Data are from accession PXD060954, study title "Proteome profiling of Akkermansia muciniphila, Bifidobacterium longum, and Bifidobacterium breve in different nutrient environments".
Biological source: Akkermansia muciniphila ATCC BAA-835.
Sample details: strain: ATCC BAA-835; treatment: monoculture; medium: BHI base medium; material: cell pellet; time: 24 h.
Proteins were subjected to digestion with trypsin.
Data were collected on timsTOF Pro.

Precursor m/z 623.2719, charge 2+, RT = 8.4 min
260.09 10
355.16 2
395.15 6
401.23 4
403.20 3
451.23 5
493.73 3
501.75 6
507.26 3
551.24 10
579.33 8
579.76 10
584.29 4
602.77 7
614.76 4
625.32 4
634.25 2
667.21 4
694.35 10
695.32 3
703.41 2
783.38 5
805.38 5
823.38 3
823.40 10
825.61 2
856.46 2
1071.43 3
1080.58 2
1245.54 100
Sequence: SGDYEDKEFR (very high)
PTMs: none
Calculated mass: 1244.5309 Da
Intensity explained: 76%
Backbone bonds with an ion: 8 of 9
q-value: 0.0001
Observed mass: 1244.529 Da
Residues the ladder does not order: E8-F9
Explained peaks: 451.23 y3 | 579.33 y4 | 694.35 y5 | 823.40 y6 | 493.73 y7^2 | 551.24 y8^2 | 579.76 y9^2 | 260.09 b3 | 667.21 b6 | 1071.43 b9 | 805.38 y6-H2O | 403.20 y6-H2O^2 | 614.76 parent-NH3^2 | 1245.54 parent